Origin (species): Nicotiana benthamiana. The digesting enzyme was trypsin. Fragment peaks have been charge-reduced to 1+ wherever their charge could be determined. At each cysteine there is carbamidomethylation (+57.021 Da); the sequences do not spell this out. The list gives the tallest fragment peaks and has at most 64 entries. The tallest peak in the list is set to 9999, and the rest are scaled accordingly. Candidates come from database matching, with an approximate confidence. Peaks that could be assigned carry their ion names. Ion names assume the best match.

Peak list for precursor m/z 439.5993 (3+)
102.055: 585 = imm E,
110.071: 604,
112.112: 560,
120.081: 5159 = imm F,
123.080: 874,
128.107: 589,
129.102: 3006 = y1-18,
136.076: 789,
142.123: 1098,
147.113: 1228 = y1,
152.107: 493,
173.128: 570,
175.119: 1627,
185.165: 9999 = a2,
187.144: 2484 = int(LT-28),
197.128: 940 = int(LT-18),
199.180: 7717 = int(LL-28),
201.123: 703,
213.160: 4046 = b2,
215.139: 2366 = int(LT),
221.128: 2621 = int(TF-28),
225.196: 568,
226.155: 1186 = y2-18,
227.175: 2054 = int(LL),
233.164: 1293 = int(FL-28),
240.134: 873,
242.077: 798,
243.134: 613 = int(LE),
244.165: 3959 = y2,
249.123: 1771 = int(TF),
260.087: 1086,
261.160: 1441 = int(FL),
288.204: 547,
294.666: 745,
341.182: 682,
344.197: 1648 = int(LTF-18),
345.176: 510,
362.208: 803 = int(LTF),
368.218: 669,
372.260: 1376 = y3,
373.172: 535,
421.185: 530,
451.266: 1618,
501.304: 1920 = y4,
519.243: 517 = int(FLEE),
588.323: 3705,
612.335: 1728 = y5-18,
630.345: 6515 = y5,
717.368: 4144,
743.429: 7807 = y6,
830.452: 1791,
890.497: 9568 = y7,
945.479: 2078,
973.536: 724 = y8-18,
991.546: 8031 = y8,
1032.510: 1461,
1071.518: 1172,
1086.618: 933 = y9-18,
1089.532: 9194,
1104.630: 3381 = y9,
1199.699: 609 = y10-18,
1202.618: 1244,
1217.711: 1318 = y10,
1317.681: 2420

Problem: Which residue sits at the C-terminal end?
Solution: Lysine, written K.

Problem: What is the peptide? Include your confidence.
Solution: VLLTFLEEKPK
Certainty: 0.99

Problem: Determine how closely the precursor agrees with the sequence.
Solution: Since the calculated m/z is 439.5990, the error works out to +0.7 ppm.